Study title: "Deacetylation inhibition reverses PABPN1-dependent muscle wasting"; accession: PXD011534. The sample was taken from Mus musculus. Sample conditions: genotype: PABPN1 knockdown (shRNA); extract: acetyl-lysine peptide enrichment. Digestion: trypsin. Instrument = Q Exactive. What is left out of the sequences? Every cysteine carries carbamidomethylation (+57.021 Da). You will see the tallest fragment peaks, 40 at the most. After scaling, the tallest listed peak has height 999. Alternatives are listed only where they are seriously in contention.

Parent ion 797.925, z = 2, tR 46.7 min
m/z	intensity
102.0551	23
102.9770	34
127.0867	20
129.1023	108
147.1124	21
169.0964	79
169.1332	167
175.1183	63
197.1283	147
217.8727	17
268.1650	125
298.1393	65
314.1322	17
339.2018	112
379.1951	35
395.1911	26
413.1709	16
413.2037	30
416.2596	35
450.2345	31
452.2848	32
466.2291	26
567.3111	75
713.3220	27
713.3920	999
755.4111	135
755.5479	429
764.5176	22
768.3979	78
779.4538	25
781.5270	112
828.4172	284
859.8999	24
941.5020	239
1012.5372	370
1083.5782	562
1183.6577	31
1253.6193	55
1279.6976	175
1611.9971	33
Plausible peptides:
  VSEPVAALDPAEK(+42.01)AR (confidence 0.99)
Calculated mass: 1593.8362 Da | Order not fixed by the main ion series: V1-E3, P10-E12, K13-A14
Fragment matches: 102.0551: immonium E | 169.0964: b2-H2O | 169.1332: int(PV-CO) | 175.1183: y1 | 197.1283: int(PV) | 268.1650: int(PVA) | 298.1393: b3-H2O | 314.1322: int(SEP) | 339.2018: int(PVAA) | 395.1911: b4-H2O | 413.2037: b4 | 416.2596: y3 | 452.2848: int(PVAAL) | 567.3111: int(PVAALD) | 713.3920: y6 | 828.4172: y7 | 941.5020: y8 | 1012.5372: y9 | 1083.5782: y10 | 1279.6976: y12